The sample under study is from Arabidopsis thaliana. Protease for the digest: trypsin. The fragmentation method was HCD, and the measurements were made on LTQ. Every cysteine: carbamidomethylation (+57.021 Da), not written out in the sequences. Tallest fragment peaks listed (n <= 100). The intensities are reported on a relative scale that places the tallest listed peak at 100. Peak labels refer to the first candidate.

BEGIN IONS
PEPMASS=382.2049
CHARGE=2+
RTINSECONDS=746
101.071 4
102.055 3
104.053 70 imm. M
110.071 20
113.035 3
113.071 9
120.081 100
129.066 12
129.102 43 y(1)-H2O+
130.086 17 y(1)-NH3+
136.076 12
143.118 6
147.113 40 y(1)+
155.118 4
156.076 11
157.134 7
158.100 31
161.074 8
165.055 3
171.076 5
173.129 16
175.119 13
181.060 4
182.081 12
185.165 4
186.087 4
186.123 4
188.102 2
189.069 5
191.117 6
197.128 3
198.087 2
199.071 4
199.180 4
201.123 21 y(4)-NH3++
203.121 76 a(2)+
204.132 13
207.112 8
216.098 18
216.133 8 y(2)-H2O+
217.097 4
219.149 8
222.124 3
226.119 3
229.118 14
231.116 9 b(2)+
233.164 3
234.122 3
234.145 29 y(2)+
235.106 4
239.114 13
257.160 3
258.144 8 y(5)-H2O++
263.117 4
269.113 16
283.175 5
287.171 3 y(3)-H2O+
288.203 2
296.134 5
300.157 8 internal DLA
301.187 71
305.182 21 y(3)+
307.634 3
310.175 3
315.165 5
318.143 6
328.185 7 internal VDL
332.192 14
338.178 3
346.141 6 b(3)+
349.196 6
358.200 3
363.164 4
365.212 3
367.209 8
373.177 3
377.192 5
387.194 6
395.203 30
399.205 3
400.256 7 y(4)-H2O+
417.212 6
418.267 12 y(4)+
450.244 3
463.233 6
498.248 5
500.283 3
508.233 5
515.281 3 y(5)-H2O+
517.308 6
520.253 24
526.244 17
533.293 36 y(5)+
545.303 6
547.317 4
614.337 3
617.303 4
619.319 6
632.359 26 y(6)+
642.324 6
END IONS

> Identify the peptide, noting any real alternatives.
MVDLASK
Assignment confidence: 99%

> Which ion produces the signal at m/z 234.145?
The ion observed at m/z 234.145 is y(2)+. It represents the last 2 residues (SK), charge 1+.

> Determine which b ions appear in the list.
b2 and b3.

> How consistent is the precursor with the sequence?
Expected m/z 382.2046; deviation +0.9 ppm.